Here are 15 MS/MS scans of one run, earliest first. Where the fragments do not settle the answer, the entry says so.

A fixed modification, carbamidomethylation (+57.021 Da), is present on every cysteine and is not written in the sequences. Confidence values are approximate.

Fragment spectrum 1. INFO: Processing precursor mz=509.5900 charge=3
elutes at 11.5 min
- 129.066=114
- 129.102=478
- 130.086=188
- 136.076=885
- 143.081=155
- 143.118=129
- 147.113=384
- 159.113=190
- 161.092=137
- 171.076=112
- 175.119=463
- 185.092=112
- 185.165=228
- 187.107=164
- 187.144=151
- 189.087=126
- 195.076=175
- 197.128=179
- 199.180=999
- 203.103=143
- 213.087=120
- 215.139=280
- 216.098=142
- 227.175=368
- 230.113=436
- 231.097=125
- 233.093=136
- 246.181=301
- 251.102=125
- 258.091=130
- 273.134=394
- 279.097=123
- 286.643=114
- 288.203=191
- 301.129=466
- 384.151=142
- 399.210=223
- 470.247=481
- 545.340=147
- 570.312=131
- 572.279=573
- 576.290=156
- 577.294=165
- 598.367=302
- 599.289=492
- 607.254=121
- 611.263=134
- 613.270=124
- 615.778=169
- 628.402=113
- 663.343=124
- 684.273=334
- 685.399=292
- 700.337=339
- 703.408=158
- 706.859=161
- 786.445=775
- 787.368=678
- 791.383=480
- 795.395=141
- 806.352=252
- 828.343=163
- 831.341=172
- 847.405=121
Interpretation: NSADHGLESAELRK, probability 0.90
Annotation: {"129.102": "y(1)-H2O", "130.086": "y(1)-NH3", "147.113": "y(1)", "545.340": "y(4)", "570.312": "y(10)^2+", "598.367": "y(5)-H2O", "663.343": "y(12)^2+", "685.399": "y(6)-H2O", "703.408": "y(6)", "706.859": "y(13)^2+"}

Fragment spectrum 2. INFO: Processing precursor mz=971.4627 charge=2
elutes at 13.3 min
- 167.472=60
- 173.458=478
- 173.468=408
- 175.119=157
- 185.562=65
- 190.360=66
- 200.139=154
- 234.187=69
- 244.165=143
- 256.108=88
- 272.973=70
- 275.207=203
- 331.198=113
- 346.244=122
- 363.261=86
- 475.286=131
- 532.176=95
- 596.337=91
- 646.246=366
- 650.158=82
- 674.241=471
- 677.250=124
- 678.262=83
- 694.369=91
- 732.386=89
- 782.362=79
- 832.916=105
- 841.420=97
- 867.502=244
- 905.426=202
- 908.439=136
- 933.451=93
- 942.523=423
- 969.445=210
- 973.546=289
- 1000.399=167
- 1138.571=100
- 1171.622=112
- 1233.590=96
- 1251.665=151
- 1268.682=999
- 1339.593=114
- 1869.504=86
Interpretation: YDEEHPTQPIQEEAKK, probability 0.90
Annotation: {"275.207": "y(2)", "346.244": "y(3)", "475.286": "y(4)", "646.246": "a(5)", "674.241": "b(5)", "694.369": "y(12)-H2O^2+", "732.386": "y(6)", "942.523": "y(8)", "1000.399": "b(8)", "1171.622": "y(10)", "1251.665": "y(11)-NH3", "1268.682": "y(11)"}

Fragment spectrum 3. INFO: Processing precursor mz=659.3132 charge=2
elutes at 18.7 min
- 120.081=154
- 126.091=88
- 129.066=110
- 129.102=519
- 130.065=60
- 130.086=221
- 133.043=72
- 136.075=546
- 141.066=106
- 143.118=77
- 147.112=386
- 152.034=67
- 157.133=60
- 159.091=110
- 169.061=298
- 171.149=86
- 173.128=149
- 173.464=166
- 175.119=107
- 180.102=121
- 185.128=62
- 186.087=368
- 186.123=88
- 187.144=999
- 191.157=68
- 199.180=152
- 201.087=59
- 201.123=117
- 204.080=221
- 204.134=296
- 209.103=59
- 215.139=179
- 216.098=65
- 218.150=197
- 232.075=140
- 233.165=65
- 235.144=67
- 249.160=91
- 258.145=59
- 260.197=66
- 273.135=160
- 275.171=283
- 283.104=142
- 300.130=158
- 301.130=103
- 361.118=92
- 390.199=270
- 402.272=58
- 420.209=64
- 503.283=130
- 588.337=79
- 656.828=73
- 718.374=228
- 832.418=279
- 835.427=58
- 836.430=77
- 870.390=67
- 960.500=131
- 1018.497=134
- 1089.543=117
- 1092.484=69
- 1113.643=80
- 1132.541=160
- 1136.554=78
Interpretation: GQNWNSQIDAGK, probability 0.99
Annotation: {"129.102": "y(1)-H2O", "130.086": "y(1)-NH3", "147.112": "y(1)", "159.091": "Imm-W", "169.061": "b(2)-NH3", "186.087": "b(2)", "186.123": "y(2)-H2O", "204.134": "y(2)", "258.145": "y(3)-NH3", "275.171": "y(3)", "283.104": "b(3)-NH3", "300.130": "b(3)", "390.199": "y(4)", "503.283": "y(5)", "718.374": "y(7)", "832.418": "y(8)", "1018.497": "y(9)", "1132.541": "y(10)"}

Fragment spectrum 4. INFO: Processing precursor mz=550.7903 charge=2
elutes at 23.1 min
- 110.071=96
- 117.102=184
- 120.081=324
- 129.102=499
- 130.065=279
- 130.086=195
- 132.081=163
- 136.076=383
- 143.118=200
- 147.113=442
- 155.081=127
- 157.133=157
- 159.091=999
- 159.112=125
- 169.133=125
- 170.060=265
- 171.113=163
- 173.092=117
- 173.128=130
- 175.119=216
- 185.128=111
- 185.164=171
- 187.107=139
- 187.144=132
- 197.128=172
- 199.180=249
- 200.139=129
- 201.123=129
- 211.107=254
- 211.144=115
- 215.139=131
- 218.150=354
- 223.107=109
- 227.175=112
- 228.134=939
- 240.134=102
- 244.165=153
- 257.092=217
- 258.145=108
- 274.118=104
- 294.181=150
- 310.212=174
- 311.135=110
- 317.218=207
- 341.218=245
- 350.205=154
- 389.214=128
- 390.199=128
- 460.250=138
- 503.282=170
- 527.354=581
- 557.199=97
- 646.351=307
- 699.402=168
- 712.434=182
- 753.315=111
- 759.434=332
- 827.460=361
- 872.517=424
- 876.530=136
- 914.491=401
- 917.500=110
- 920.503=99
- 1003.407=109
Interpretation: WSDGQPLVAK, probability 0.99
Annotation: {"129.102": "y(1)-H2O", "130.086": "y(1)-NH3", "147.113": "y(1)", "159.091": "Imm-W", "200.139": "y(2)-H2O", "201.123": "y(2)-NH3", "218.150": "y(2)", "274.118": "b(2)", "310.212": "int PLV", "317.218": "y(3)", "527.354": "y(5)", "557.199": "b(5)-NH3", "712.434": "y(7)", "827.460": "y(8)", "914.491": "y(9)"}

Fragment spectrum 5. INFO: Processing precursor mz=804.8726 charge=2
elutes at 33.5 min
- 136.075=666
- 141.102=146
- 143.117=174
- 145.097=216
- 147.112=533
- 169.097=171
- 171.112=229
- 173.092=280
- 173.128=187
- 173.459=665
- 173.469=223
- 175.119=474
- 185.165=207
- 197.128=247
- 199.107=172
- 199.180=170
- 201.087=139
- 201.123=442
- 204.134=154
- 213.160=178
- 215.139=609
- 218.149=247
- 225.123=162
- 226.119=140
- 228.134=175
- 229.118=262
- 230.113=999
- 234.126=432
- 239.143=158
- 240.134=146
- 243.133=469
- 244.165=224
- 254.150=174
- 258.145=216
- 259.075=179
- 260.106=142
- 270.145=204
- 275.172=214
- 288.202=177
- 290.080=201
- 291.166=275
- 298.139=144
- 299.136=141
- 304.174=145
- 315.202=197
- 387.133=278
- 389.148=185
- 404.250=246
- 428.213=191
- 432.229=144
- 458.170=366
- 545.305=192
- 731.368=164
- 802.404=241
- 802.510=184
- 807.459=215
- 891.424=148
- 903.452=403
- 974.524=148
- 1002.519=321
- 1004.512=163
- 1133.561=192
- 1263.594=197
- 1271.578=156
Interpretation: EM(+15.99)QAMVTAADQELR, probability 0.99
Annotation: {"175.119": "y(1)", "259.075": "b(2)-H2O", "288.202": "y(2)", "387.133": "b(3)-H2O", "458.170": "b(4)-H2O", "545.305": "y(4)", "731.368": "y(6)", "802.404": "y(7)", "903.452": "y(8)", "1002.519": "y(9)", "1133.561": "y(10)"}

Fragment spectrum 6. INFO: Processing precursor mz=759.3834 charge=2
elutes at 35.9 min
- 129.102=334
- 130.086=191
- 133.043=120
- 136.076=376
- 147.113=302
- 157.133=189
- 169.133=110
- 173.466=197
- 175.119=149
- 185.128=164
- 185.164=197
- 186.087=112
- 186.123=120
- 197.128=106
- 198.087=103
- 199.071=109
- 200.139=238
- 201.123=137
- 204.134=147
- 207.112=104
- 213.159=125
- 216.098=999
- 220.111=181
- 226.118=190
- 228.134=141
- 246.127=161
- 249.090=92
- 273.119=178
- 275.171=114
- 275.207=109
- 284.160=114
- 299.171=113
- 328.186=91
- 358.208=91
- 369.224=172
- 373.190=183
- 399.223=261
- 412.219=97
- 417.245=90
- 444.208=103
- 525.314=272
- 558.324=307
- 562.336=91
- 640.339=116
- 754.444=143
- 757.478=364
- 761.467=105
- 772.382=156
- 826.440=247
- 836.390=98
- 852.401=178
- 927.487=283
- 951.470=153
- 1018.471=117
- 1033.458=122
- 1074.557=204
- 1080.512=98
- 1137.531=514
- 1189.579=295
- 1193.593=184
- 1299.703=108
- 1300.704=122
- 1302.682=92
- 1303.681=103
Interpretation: TNIDFTSVDHQIK, probability 0.99
Annotation: {"129.102": "y(1)-H2O", "130.086": "y(1)-NH3", "147.113": "y(1)", "198.087": "b(2)-H2O", "199.071": "b(2)-NH3", "216.098": "b(2)", "444.208": "b(4)", "525.314": "y(4)", "640.339": "y(5)", "826.440": "y(7)", "927.487": "y(8)", "1074.557": "y(9)", "1189.579": "y(10)"}

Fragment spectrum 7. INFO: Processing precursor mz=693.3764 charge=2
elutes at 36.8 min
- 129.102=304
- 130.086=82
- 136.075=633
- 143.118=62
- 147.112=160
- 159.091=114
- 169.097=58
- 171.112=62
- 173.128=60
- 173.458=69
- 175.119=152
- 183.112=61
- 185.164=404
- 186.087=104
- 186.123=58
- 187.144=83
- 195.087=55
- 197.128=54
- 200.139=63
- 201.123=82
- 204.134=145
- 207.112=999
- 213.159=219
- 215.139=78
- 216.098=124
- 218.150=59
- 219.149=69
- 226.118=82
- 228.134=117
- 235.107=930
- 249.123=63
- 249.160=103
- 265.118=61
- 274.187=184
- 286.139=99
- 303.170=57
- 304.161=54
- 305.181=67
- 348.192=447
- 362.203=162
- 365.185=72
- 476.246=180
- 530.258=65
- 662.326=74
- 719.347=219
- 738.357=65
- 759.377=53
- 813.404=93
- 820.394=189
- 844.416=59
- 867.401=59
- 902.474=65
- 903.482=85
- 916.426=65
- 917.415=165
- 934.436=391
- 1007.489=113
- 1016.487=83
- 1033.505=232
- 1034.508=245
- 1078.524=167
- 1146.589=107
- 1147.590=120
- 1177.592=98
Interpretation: KGELTEILHSMK, probability 0.90
Annotation: {"129.102": "y(1)-H2O", "130.086": "y(1)-NH3", "147.112": "y(1)", "169.097": "b(2)-NH3", "186.123": "b(2)", "365.185": "y(3)"}

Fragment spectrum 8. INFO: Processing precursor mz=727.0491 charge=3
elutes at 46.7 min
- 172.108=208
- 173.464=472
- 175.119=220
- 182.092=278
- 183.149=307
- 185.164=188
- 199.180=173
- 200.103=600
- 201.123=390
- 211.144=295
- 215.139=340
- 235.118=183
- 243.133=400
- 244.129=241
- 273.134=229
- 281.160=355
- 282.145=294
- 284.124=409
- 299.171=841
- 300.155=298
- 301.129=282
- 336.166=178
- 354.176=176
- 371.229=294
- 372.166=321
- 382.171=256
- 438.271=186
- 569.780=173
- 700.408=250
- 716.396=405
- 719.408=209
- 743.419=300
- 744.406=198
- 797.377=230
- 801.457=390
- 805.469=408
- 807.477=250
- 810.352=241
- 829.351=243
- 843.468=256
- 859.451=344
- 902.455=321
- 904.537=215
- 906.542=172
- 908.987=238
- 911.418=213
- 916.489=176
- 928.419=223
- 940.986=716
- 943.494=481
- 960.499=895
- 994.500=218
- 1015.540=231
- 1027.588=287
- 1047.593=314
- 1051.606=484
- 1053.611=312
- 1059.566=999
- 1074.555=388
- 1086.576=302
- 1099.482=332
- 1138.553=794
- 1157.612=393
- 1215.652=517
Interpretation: QAVPLINPHAPLVGTGM(+15.99)EYR, probability 0.45 or QAVPLINPHAPIVGTGM(+15.99)EYR, probability 0.45
Mass alone cannot separate the I and L versions.
Annotation for the first candidate: {"172.108": "a(2)", "175.119": "y(1)", "182.092": "b(2)-H2O", "200.103": "b(2)", "281.160": "b(3)-H2O", "282.145": "b(3)-NH3", "299.171": "b(3)", "371.229": "int LVGT", "438.271": "int PLIN", "569.780": "y(10)^2+", "719.408": "b(7)-NH3", "829.351": "y(7)", "908.987": "y(17)-CH4SO^2+", "928.419": "y(8)", "940.986": "y(17)^2+", "994.500": "b(19)-NH3^2+", "1074.555": "y(10)-CH4SO", "1138.553": "y(10)"}

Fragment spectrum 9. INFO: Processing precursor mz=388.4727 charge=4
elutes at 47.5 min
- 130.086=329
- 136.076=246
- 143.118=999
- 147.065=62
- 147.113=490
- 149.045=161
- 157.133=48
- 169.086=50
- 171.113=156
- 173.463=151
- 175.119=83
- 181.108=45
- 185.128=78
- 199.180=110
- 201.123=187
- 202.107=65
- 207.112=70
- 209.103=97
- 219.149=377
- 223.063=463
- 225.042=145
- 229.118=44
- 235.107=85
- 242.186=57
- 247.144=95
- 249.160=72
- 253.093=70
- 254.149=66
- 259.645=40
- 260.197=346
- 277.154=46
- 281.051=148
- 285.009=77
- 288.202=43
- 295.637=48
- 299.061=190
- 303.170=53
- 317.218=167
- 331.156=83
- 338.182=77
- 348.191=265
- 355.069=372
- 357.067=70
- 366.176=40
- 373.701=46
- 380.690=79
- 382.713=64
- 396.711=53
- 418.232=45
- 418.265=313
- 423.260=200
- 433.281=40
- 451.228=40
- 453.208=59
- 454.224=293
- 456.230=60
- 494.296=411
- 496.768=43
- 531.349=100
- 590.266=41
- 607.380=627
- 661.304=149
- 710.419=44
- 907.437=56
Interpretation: FVAHSLHDIITGIK, probability 0.99
Annotation: {"130.086": "y(1)-NH3", "147.113": "y(1)", "201.123": "y(4)-NH3^2+", "219.149": "a(2)", "242.186": "y(2)-H2O", "247.144": "b(2)", "260.197": "y(2)", "317.218": "y(3)", "338.182": "int HSL", "366.176": "int LHD", "396.711": "b(7)^2+", "418.265": "y(4)", "453.208": "int SLHD", "454.224": "b(8)^2+", "531.349": "y(5)", "907.437": "b(8)"}

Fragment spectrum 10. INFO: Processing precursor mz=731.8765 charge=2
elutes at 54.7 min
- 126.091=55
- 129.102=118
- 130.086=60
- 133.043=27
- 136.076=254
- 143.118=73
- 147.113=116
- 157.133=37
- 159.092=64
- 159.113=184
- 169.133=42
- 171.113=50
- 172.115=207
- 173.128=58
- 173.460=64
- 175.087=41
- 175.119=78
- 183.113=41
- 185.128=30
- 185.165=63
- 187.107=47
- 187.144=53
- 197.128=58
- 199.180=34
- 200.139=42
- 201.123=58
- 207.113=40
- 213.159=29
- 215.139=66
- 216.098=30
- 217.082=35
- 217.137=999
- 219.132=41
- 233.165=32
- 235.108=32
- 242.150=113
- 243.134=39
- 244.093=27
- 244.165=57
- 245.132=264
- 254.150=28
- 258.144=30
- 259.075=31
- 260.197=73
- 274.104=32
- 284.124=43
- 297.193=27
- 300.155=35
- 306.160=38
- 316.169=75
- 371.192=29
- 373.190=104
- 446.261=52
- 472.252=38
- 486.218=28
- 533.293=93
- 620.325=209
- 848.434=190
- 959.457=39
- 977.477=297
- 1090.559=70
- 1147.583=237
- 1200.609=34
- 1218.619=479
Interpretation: MIAGLEDISSGELK, probability 0.99
Annotation: {"129.102": "y(1)-H2O", "130.086": "y(1)-NH3", "143.118": "int GL-CO", "147.113": "y(1)", "157.133": "int IA-CO", "171.113": "int GL", "173.128": "int IS-CO", "183.113": "int IS-H2O", "185.128": "int IA", "201.123": "int IS", "215.139": "int LE-CO", "217.137": "a(2)", "242.150": "int IAG", "243.134": "int LE", "245.132": "b(2)", "260.197": "y(2)", "274.104": "int SGE", "300.155": "int GLE", "316.169": "b(3)", "371.192": "int AGLE", "373.190": "b(4)", "446.261": "y(4)", "533.293": "y(5)", "620.325": "y(6)", "848.434": "y(8)", "977.477": "y(9)", "1090.559": "y(10)", "1147.583": "y(11)", "1200.609": "y(12)-H2O", "1218.619": "y(12)"}

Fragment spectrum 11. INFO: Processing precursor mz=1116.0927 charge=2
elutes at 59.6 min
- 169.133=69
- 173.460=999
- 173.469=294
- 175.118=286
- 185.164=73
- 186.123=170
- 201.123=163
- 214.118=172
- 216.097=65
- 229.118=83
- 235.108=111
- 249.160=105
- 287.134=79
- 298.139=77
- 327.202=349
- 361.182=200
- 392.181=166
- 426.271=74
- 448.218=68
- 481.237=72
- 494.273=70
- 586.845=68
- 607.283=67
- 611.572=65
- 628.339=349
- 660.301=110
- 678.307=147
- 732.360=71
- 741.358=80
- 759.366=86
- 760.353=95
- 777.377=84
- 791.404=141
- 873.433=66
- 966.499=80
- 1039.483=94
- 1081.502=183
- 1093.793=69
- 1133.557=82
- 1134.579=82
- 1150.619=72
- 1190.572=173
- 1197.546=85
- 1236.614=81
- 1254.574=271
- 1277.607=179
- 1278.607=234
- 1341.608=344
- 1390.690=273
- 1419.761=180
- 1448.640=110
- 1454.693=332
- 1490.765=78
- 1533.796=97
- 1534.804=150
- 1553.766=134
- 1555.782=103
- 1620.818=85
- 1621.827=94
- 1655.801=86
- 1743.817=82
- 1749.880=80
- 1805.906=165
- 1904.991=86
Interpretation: NVIVGQSGGPTAAINSSLAGVYR, probability 0.99
Annotation: {"175.118": "y(1)", "186.123": "a(2)", "214.118": "b(2)", "327.202": "b(3)", "426.271": "b(4)", "494.273": "y(4)", "966.499": "y(9)", "1134.579": "b(13)-H2O", "1150.619": "y(11)", "1419.761": "y(14)", "1533.796": "y(16)", "1534.804": "y(16) isotope", "1620.818": "y(17)", "1621.827": "y(17) isotope", "1805.906": "y(19)", "1904.991": "y(20)"}
Looks chimeric with: DLYANTVLSGGTTM(+15.99)YPGIADR [z=2] - b(2) 229.118, y(3) 361.182, b(3) 392.181, y(6) 628.339, b(6) 678.307, b(7) 777.377, y(7) 791.404, y(9) 1039.483, y(11) 1197.546, y(12) 1254.574, y(13) 1341.608, y(14) 1454.693, y(15) 1553.766

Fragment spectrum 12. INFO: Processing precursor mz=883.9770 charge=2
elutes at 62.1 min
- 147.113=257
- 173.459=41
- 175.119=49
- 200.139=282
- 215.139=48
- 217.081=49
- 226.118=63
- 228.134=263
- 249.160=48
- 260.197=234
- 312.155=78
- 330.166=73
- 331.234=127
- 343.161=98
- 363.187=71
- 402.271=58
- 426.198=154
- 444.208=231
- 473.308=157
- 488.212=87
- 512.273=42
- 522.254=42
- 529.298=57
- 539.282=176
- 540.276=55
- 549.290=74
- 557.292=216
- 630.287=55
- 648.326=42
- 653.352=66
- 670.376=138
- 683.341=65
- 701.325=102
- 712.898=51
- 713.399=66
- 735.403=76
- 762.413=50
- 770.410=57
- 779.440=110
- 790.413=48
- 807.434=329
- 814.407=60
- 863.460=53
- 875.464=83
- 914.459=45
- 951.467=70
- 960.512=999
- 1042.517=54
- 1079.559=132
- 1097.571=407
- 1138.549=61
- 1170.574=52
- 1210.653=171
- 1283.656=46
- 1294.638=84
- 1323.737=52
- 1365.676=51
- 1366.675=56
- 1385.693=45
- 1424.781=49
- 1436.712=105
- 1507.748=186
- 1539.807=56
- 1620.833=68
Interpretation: NLDTLLHPQFDAAALK, probability 0.99
Annotation: {"147.113": "y(1)", "200.139": "a(2)", "215.139": "int TL", "217.081": "int DT", "226.118": "int PQ", "228.134": "b(2)", "260.197": "y(2)", "312.155": "int LDT-H2O", "330.166": "int LDT", "331.234": "y(3)", "343.161": "b(3)", "402.271": "y(4)", "426.198": "b(4)-H2O", "444.208": "b(4)", "473.308": "y(5)", "488.212": "int PQFD", "529.298": "a(5)", "539.282": "b(5)-H2O", "549.290": "y(10)^2+", "557.292": "b(5)", "630.287": "int PQFDAA", "653.352": "b(6)-NH3", "670.376": "b(6)", "683.341": "b(12)^2+", "712.898": "y(13)^2+", "713.399": "y(13)^2+ isotope", "735.403": "y(7)", "770.410": "y(14)^2+", "779.440": "a(7)", "790.413": "b(7)-NH3", "807.434": "b(7)", "863.460": "y(8)", "875.464": "prec-NH3^2+", "960.512": "y(9)", "1079.559": "y(10)-H2O", "1097.571": "y(10)", "1210.653": "y(11)", "1294.638": "b(11)", "1323.737": "y(12)", "1365.676": "b(12)", "1366.675": "b(12) isotope", "1424.781": "y(13)", "1436.712": "b(13)", "1507.748": "b(14)", "1539.807": "y(14)", "1620.833": "b(15)"}

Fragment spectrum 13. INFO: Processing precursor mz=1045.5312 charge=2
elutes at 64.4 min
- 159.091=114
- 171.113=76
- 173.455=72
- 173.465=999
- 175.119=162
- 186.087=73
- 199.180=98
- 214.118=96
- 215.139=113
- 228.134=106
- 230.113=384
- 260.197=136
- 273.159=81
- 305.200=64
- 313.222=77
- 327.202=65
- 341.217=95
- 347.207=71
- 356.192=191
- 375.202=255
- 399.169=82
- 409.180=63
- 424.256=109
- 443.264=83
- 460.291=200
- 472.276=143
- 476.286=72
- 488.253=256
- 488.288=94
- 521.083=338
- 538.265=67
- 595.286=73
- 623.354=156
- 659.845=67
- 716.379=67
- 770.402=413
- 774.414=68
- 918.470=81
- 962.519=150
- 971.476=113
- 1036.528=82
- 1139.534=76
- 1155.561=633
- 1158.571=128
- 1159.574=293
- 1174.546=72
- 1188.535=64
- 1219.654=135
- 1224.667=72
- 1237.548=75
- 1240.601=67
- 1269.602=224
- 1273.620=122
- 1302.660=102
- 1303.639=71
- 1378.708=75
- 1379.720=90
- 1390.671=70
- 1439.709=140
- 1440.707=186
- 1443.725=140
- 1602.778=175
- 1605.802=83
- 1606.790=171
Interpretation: FGIGIYGLNPSSNPNSPDLK, probability 0.90
Annotation: {"228.134": "int GIG", "260.197": "y(2)", "341.217": "int GIGI", "347.207": "a(4)", "375.202": "b(4)", "460.291": "a(5)", "472.276": "y(4)", "488.288": "b(5)", "770.402": "y(7)", "918.470": "b(9)-NH3", "971.476": "y(9)", "1036.528": "prec-H2O^2+", "1155.561": "y(11)", "1269.602": "y(12)", "1303.639": "b(13)-NH3", "1439.709": "y(14)", "1440.707": "y(14) isotope", "1602.778": "y(15)"}

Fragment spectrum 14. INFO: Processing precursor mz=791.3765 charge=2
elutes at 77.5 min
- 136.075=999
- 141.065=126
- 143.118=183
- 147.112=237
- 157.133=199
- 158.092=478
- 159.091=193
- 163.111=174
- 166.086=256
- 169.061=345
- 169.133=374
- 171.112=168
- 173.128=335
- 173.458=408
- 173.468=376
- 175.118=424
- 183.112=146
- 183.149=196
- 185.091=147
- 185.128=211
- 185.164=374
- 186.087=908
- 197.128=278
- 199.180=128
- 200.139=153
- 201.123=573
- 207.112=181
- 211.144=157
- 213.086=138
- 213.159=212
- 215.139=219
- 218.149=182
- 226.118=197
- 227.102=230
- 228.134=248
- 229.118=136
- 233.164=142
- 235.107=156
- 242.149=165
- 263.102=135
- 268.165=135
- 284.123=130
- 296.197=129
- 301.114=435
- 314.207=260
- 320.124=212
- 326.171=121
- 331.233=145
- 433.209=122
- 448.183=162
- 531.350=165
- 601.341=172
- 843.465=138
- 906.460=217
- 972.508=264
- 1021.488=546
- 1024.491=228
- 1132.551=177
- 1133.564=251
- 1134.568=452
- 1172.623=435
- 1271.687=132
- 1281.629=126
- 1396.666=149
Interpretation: NADFIDEMDSLLAK, probability 0.99
Annotation: {"147.112": "y(1)", "158.092": "a(2)", "169.061": "b(2)-NH3", "186.087": "b(2)", "200.139": "y(2)-H2O", "201.123": "y(2)-NH3", "218.149": "y(2)", "301.114": "b(3)", "314.207": "y(3)-NH3", "331.233": "y(3)", "448.183": "b(4)", "531.350": "y(5)", "906.460": "y(8)", "1021.488": "y(9)", "1134.568": "y(10)", "1281.629": "y(11)", "1396.666": "y(12)"}

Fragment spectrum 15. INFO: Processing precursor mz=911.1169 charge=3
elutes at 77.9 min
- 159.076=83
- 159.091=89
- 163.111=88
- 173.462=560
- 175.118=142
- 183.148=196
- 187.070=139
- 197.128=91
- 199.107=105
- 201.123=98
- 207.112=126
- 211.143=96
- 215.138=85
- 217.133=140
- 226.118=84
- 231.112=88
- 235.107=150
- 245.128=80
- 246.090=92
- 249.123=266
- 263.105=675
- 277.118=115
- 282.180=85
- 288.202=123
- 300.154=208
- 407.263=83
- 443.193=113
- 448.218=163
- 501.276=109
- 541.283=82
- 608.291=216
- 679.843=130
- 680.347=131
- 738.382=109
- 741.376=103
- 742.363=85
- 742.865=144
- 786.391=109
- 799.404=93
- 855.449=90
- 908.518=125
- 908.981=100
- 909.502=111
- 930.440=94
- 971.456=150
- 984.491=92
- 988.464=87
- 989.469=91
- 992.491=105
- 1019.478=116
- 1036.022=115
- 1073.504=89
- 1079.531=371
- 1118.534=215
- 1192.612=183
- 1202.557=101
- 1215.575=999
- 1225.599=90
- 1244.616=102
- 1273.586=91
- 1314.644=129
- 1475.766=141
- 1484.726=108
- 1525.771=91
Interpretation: DAIPTSNSIFNSAVVPFGDSYAGVFR, probability 0.90
Annotation: {"159.076": "a(2)", "175.118": "y(1)", "187.070": "b(2)", "282.180": "int AIP", "300.154": "b(3)", "608.291": "y(11)^2+", "786.391": "y(15)^2+", "799.404": "y(7)", "971.456": "y(9)", "1118.534": "y(10)", "1215.575": "y(11)", "1314.644": "y(12)"}

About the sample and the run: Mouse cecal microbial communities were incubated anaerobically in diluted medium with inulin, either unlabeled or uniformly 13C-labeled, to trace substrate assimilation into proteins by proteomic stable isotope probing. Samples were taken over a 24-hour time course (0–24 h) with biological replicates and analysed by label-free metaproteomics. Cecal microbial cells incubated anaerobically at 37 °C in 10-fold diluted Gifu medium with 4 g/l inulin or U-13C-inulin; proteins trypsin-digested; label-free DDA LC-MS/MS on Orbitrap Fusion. Enzyme used for proteolysis: trypsin. Instrument and fragmentation method: Orbitrap Fusion, HCD.